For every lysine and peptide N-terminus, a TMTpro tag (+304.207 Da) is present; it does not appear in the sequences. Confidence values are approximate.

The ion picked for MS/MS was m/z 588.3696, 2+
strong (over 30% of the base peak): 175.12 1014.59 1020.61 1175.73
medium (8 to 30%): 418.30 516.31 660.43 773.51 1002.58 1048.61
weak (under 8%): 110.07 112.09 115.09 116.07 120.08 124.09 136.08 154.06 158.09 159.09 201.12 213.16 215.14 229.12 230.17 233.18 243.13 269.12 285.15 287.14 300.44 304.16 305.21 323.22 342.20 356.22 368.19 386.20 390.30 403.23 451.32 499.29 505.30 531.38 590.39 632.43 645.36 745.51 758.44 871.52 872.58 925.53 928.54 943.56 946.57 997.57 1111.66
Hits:
1. LLEIVER (confidence 99%)
Modified residues: only the fixed ones | Elemental formula: C47[13C]7H95N11[15N]2O15 | Calculated mass: 1174.7246 Da | Share of listed intensity explained: 44% | Species: Homo sapiens | Observed mass: 1174.725 Da
Fragment annotation: immonium R-17 112.09 | y1-17 158.09 | y1 175.12 | y2-17 287.14 | y2 304.16 | intact tag 305.21 | internal EIV 342.20 | internal LEI 356.22 | y3-17 386.20 | a1 390.30 | y3 403.23 | b1 418.30 | y4-17 499.29 | y4 516.31 | b2 531.38 | a3 632.43 | y5 645.36 | b3 660.43 | a4 745.51 | y6 758.44 | b4 773.51 | b5 872.58 | p 1175.73

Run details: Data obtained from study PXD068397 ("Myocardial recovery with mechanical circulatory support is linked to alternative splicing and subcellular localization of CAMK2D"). The sample was taken from Homo sapiens. Digestion enzyme: trypsin. The instrument was Q Exactive HF-X. Processing: isotope clusters collapsed and converted to charge 1; other peaks left as measured.